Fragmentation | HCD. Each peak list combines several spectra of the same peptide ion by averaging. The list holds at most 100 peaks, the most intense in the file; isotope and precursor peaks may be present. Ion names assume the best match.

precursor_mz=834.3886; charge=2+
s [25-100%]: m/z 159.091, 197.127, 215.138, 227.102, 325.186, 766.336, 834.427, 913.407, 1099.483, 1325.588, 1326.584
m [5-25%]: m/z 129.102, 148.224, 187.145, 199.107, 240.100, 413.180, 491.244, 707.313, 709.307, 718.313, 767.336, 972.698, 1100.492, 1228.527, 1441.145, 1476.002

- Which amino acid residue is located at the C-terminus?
  Lysine (K).

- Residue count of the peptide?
  It contains 13 residues.

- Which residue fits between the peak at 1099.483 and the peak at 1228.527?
  A gap of 129.044 fits glutamate (E), residue mass 129.043.

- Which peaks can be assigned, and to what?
  m/z 491.244: y4+
m/z 709.307: y5+ +W[Dioxidation]
m/z 766.336: y6+ +G
m/z 913.407: y7+ +F
m/z 1099.483: y8+ +W
m/z 1228.527: y9+ +E
m/z 1325.588: y10+ +P
m/z 215.138: b2+ +LT
m/z 129.102: y1-H2O+
m/z 718.313: y11-H2O++
m/z 197.127: b2-H2O+
m/z 325.186: b3-H2O+
m/z 187.145: a2+
m/z 199.107: internal PE-CO
m/z 227.102: internal PE
m/z 413.180: internal PEW
m/z 159.091: immonium W
m/z 767.336: y6+ M+1
m/z 1100.492: y8+ M+1
m/z 1326.584: y10+ M+1

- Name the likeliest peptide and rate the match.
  {"LTQPEWFGW[Dioxidation]SQEK": "99%"}